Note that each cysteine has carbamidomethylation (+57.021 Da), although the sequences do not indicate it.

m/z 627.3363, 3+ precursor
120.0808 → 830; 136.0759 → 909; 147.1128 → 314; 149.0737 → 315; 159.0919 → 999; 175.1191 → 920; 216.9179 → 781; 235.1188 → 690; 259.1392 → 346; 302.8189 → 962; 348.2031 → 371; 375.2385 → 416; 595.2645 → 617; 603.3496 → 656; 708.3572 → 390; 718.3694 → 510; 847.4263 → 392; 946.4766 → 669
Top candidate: MQTPHILIVEDEVVTR, probability 99%
Molecular formula: C82H138N22O26S
Monoisotopic mass: 1878.9873 Da
Error: -0.1 ppm
Intensity explained: 54%
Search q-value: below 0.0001
Species: Proteus mirabilis
Measured neutral mass: 1878.987 Da
Labelled peaks: 175.12 y1 | 235.12 int PH | 259.14 y2-NH3 | 348.20 int PHI | 375.24 y3 | 595.26 b5 | 603.35 y5 | 708.36 b6 | 718.37 y6 | 847.43 y7 | 946.48 y8

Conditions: Species in the dataset: Candida albicans and Proteus mirabilis HI4320. Recorded for this sample: strain: HI4320; medium: KBM cell culture medium; treatment: none (unconditioned medium); time: 5 h. Digestion: trypsin. Recorded on Q Exactive HF.